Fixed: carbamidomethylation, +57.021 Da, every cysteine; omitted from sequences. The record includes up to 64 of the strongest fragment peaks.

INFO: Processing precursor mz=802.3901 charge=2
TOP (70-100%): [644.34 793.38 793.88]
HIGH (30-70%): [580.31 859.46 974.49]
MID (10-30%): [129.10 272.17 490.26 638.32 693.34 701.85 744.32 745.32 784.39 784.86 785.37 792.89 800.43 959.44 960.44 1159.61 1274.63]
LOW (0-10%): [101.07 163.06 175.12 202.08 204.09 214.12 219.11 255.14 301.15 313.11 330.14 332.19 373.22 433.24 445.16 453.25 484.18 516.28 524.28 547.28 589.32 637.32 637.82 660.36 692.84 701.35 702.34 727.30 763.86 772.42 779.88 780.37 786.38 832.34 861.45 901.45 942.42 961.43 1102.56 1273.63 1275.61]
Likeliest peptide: SNQN(deam)GKDSKPSSTPR
Certainty: secure
Modified residues: deamidation on N4 | Chemical formula: C63H106N22O27 | Mass error: +3.7 ppm | Matched intensity: 69% | Species: Homo sapiens
Fragment annotation:
immonium Q	101.07
y1	175.12
b2	202.08
y2-NH3	255.14
y2	272.17
internal N(deam)GK	301.15
b3-NH3	313.11
b3	330.14
y3	373.22
b4	445.16
b5-H2O	484.18
y5	547.28
y11 2+	580.31
y12 2+	637.82
y6	644.34
y13-H2O 2+	692.84
y13-NH3 2+	693.34
y13 2+	701.85
b7-H2O	727.30
b7	745.32
prec-H2O 2+	793.38
prec-NH3 2+	793.88
b8	832.34
y8	859.46
b9-H2O	942.42
b9	960.44
y9	974.49
y11	1159.61
y12	1274.63

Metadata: Sample origin: Homo sapiens. Recorded for this sample: extract: whole proteome; method: triplex SILAC (light/medium/heavy), basic reversed-phase fractionation, Q Exactive; silac mix: light DMSO, medium lenalidomide 1 uM, heavy lenalidomide 10 uM; fraction: 05. Proteins were cut into peptides with trypsin. Fragmentation used: HCD.